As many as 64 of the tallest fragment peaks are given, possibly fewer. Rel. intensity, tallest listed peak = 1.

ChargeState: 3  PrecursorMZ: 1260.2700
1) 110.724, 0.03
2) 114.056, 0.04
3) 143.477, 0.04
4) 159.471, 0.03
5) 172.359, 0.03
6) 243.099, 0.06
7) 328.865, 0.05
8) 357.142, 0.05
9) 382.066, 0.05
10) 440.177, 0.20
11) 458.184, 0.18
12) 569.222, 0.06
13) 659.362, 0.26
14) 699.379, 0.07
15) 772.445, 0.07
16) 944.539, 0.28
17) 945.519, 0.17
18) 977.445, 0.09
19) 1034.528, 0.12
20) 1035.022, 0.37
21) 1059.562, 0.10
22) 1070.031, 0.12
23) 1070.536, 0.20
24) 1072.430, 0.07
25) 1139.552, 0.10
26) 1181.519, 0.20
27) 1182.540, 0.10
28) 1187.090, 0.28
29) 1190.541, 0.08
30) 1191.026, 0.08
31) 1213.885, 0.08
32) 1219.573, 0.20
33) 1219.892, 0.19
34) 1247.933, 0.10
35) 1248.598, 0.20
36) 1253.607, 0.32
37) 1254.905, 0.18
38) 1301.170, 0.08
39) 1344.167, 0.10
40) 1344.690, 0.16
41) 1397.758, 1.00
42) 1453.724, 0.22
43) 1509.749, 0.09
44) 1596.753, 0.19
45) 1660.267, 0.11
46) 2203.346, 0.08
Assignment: MAENTEGDLNSNLLHAPYHTGDPQLDTAIGQWLR picked at isotope +1
Reliability: weak, 55%
Other possibilities: n/a
Neutral mass: 3777.788 Da (M+1 peak)
Peak identities:
1) 110.724, 0.03 = none
2) 114.056, 0.04 = none
3) 143.477, 0.04 = none
4) 159.471, 0.03 = none
5) 172.359, 0.03 = none
6) 243.099, 0.06 = none
7) 328.865, 0.05 = none
8) 357.142, 0.05 = none
9) 382.066, 0.05 = none
10) 440.177, 0.20 = none
11) 458.184, 0.18 = none
12) 569.222, 0.06 = none
13) 659.362, 0.26 = y5
14) 699.379, 0.07 = y12++
15) 772.445, 0.07 = y6
16) 944.539, 0.28 = y8
17) 945.519, 0.17 = none
18) 977.445, 0.09 = b18-NH3++
19) 1034.528, 0.12 = y18++
20) 1035.022, 0.37 = y18++ 13C
21) 1059.562, 0.10 = y9
22) 1070.031, 0.12 = y19++
23) 1070.536, 0.20 = y19++ 13C
24) 1072.430, 0.07 = none
25) 1139.552, 0.10 = none
26) 1181.519, 0.20 = none
27) 1182.540, 0.10 = none
28) 1187.090, 0.28 = none
29) 1190.541, 0.08 = none
30) 1191.026, 0.08 = b22++
31) 1213.885, 0.08 = none
32) 1219.573, 0.20 = none
33) 1219.892, 0.19 = none
34) 1247.933, 0.10 = none
35) 1248.598, 0.20 = none
36) 1253.607, 0.32 = none
37) 1254.905, 0.18 = none
38) 1301.170, 0.08 = none
39) 1344.167, 0.10 = none
40) 1344.690, 0.16 = none
41) 1397.758, 1.00 = y12
42) 1453.724, 0.22 = none
43) 1509.749, 0.09 = none
44) 1596.753, 0.19 = none
45) 1660.267, 0.11 = none
46) 2203.346, 0.08 = none

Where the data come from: Origin (species): Homo sapiens. Enzyme: trypsin. Precursor fragmentation: HCD.